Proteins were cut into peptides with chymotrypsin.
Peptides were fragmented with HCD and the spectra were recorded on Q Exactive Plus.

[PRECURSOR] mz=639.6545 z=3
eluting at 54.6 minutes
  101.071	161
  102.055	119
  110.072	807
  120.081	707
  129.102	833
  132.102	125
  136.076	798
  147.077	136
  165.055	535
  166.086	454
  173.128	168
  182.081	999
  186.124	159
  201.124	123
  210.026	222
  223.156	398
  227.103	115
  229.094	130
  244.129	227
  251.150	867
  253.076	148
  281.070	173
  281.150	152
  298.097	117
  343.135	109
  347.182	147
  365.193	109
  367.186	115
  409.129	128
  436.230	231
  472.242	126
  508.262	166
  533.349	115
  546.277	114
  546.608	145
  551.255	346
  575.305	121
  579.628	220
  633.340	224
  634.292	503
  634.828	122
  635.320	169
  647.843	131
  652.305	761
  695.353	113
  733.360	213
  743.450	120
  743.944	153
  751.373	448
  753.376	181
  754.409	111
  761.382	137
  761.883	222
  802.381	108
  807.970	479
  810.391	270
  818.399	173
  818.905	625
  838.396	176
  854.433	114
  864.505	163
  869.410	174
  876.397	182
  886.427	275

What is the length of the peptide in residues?
Length: 17 residues.

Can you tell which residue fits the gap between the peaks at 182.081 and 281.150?
A residue mass of 99.068, that of valine (V), matches the observed gap of 99.069.

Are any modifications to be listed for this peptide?
The answer is no.

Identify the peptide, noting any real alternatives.
HLNADTVSSKLQNNNVY
Confidence: high, 99%
Alternative assignments: n/a

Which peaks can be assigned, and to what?
Q immonium (101.071), H immonium (110.072), Y immonium (136.076), internal TV-CO (173.128), y1 (182.081), internal TV (201.124), a2 (223.156), internal NN (229.094), b2 (251.150), y2 (281.150), internal NNN (343.135), b3-H2O (347.182), b3 (365.193), b7-H2O++ (367.186), b4 (436.230), b5 (551.255), b6-H2O (634.292), b12++ (647.843), b6 (652.305), b7-H2O (733.360), b7 (751.373), b14-NH3++ (753.376), b14++ (761.883), b15-NH3++ (810.391), b15++ (818.905)

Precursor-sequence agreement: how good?
The mass error is +1.5 ppm, as the calculated m/z is 639.6535.

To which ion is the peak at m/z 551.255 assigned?
Assignment for m/z 551.255: b5, i.e. the first 5 residues (HLNAD), charge 1+.

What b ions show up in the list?
b2, b3, b4, b5, b6, b7, b12, b14 and b15.